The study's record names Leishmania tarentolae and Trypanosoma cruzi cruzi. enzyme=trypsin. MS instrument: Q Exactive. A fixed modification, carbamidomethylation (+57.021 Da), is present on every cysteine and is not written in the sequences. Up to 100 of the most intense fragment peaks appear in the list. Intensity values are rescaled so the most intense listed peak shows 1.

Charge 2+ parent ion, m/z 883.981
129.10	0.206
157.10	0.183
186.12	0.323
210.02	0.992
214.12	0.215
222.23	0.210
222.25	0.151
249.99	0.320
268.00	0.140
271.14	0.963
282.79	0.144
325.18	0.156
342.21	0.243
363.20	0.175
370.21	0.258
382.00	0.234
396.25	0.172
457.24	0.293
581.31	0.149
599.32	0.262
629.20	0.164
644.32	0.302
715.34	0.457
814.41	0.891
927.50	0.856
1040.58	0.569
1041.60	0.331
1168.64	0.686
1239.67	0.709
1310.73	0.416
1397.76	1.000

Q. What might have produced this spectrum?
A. GVNVSAAQLIVASGHTSR [confident, 99%]

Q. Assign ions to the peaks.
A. 1397.76 -> y14 | 271.14 -> b3 | 814.41 -> y8 | 927.50 -> y9 | 1239.67 -> y12 | 1168.64 -> y11 | 1040.58 -> y10 | 715.34 -> y7 | 1310.73 -> y13 | 186.12 -> VN-CO internal | 644.32 -> y6 | 457.24 -> b5 | 599.32 -> b7 | 370.21 -> b4 | 342.21 -> a4 | 214.12 -> VN internal | 129.10 -> a2 | 157.10 -> b2 | 363.20 -> y3 | 581.31 -> b7-H2O

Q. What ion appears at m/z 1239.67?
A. m/z 1239.67 is assigned as y12, that is, the last 12 residues (AQLIVASGHTSR), charge 1+.

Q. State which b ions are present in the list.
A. b2, b3, b4, b5 and b7.

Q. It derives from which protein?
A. Manganese/iron superoxide dismutase C-terminal domain-containing protein (C3747_356g14, A0A2V2V2M4, Trypanosoma cruzi), residues 41 to 58; number of other genes with the same peptide: 3.

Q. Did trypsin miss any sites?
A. Count: 0.